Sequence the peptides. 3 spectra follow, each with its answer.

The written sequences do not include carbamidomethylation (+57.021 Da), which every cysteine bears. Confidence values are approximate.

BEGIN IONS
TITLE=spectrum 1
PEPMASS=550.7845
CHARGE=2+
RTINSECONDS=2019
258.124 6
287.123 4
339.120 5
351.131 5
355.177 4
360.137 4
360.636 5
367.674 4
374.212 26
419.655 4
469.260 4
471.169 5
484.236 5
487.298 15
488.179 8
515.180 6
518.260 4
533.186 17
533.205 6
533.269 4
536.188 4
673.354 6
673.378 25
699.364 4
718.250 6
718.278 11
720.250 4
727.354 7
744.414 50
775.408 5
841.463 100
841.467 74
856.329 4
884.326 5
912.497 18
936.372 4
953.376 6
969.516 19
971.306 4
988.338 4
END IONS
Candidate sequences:
- MGAPAWLAQR - 0.99
Source protein: Aldehyde dehydrogenase (CCNA_00424, A0A0H3C6U9)
Protein's organism: Caulobacter vibrioides
Termini: one end was not made by the enzyme
Peak annotations: 841.467 = y7 | 744.414 = y6 | 374.212 = y3 | 673.378 = y5 | 969.516 = y9 | 912.497 = y8 | 487.298 = y4 | 727.354 = b7 | 258.124 = int AW | 355.177 = int PAW | 699.364 = a7

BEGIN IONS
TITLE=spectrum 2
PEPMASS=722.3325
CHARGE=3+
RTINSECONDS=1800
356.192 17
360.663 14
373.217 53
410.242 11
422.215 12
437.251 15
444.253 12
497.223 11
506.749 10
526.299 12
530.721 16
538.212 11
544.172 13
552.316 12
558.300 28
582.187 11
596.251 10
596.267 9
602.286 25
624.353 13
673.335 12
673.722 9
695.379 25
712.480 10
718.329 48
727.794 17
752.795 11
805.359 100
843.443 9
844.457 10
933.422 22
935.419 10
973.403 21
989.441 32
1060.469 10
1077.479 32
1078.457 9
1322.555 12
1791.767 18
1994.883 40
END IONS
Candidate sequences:
- AVGGGIASVMMNSGQSCNAPTR - 0.85
- AVAGGVASVMMNSGQSCNAPTR - 0.05
More than one sequence is compatible with the scan.
Peak annotations under the best match: 805.359 = y7 | 373.217 = y3 | 718.329 = y6 | 1994.883 = y20 | 989.441 = y20-NH3++ | 1077.479 = y10 | 558.300 = y5 | 933.422 = y8 | 973.403 = y9-NH3 | 356.192 = y3-NH3 | 530.721 = y10-NH3++ | 437.251 = b6-H2O | 526.299 = b7 | 444.253 = y4 | 1322.555 = y12 | 596.267 = y11++ | 843.443 = b10

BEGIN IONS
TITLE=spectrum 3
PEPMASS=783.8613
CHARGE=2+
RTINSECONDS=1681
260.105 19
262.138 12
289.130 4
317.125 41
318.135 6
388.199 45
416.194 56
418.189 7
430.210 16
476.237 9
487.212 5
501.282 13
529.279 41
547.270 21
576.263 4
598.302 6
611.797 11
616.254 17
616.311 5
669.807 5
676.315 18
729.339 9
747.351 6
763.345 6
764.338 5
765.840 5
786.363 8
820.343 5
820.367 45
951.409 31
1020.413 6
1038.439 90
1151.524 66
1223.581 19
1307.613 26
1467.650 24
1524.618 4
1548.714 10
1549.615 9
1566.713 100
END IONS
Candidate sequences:
- VCGVISMGSEADVDK - 0.99
Source protein: Aldehyde dehydrogenase (CCNA_00424, A0A0H3C6U9)
Protein's organism: Caulobacter vibrioides
Termini: one end was not made by the enzyme
Peak annotations: 1566.713 = precursor | 1038.439 = y10 | 1151.524 = y11 | 416.194 = b4 | 388.199 = a4 | 820.367 = y8 | 317.125 = b3 | 529.279 = b5 | 951.409 = y9 | 1307.613 = y13 | 1467.650 = y14 | 547.270 = y5 | 260.105 = b2 | 676.315 = y6 | 430.210 = int CGVI | 501.282 = a5 | 262.138 = y2 | 476.237 = y4 | 729.339 = b7-H2O | 786.363 = b8-H2O | 747.351 = b7 | 763.345 = y7 | 598.302 = b6-H2O | 616.311 = b6 | 289.130 = a3 | 576.263 = y11++

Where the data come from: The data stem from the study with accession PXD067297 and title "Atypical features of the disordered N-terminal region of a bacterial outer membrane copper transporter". Source organism: Caulobacter vibrioides NA1000. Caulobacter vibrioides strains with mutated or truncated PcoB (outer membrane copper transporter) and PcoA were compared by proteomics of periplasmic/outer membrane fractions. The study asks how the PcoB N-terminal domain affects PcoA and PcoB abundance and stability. Enzyme used for proteolysis: trypsin. Instrument: timsTOF Pro.